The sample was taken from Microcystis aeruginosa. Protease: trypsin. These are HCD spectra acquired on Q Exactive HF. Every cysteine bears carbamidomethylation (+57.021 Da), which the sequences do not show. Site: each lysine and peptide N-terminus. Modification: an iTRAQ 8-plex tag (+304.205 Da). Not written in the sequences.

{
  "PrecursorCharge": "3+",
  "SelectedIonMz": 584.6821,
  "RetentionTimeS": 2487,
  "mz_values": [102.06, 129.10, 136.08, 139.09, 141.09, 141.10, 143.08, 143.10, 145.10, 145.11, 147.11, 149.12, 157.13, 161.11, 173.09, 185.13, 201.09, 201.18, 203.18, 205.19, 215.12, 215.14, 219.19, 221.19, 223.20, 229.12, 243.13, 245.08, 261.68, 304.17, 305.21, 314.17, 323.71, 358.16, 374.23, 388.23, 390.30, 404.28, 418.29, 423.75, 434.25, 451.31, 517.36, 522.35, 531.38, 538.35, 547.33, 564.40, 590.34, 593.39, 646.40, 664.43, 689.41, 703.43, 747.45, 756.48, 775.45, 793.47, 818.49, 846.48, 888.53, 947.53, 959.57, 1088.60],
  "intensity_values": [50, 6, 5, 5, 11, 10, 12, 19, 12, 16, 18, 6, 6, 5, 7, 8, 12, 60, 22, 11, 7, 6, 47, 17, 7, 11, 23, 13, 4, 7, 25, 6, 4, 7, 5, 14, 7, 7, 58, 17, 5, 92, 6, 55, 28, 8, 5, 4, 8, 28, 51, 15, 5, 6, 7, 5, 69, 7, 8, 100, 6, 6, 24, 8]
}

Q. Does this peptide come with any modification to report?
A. Modifications to report: none.

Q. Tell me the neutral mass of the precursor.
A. That works out to 1751.024 Da: (m/z − 1.00728) × 3.

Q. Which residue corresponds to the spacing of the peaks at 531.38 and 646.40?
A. Measured gap 115.02 versus residue mass 115.03: a match to aspartate (D).

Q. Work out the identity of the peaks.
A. 102.06: imm(E); 143.08: int AA; 157.13: int AL-CO; 173.09: int EA-CO; 185.13: int AL; 201.09: int EA; 215.14: int LE-CO; 229.12: int LD; 243.13: int LE; 245.08: int DE; 261.68: y2²⁺; 305.21: cleaved tag; 314.17: int EAL; 358.16: int LDE; 390.30: a1; 418.29: b1; 451.31: y1; 522.35: y2; 531.38: b2; 593.39: y3; 646.40: b3; 664.43: y4; 747.45: a4; 775.45: b4; 793.47: y5; 818.49: a5; 846.48: b5; 959.57: b6; 1088.60: b7

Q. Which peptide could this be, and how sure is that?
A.
#1 ILDEALEAAAK (prob. 99%)

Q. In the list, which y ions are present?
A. y1, y2, y3, y4 and y5.

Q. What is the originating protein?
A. ATP-dependent Clp protease ATPase subunit (MAE_59550, B0JJ69), residues 366 to 376.

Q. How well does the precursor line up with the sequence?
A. By calculation the m/z is 584.6836, which means an error of -2.6 ppm.